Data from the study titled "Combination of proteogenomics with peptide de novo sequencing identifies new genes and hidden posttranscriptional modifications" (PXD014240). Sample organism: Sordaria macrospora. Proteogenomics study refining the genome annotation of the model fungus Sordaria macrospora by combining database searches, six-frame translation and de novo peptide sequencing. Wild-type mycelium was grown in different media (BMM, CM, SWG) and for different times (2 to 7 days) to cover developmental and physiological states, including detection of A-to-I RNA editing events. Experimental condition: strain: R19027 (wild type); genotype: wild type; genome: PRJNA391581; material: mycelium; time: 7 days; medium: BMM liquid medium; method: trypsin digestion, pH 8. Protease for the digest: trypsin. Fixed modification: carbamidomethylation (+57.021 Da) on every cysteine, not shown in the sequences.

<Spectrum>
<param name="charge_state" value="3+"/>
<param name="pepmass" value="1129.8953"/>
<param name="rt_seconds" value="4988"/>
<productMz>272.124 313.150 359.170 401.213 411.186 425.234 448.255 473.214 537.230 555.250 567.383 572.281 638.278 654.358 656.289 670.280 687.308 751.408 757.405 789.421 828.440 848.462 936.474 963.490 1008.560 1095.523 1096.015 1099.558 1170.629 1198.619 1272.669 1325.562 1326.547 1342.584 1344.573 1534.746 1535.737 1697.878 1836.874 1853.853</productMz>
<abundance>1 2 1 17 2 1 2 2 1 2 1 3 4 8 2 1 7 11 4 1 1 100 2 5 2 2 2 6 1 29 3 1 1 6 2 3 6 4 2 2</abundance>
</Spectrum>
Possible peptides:
#1 GDVVAPLHFYVPPTDGSTPFNNVDPPPGVPER [highly likely]
Mass error: +2.0 ppm; Explained intensity: 82%; Protein match: 7alpha-cephem-methoxylase P8 chain (SMACR_02342, A0A8S8ZXA4); Neutral mass: 3386.664 Da; Residues whose order the peaks leave open: G1-V3, V4-H8, F9-Y10, P12-T18, P19-V23, P27-V29, P30-R32
Identified fragments: [(272.124, "b3"), (359.170, "int(PFN)"), (401.213, "y3"), (411.186, "int(PPTD)"), (448.255, "int(PPPGV)"), (473.214, "int(PFNN)"), (572.281, "int(PFNNV)"), (654.358, "y6"), (687.308, "int(PFNNVD)"), (751.408, "y7"), (757.405, "int(PLHFYV)"), (789.421, "b8"), (848.462, "y8"), (963.490, "y9"), (1095.523, "y21^2"), (1096.015, "y21^2 iso1"), (1099.558, "b10"), (1170.629, "a11"), (1198.619, "b11"), (1534.746, "y14")]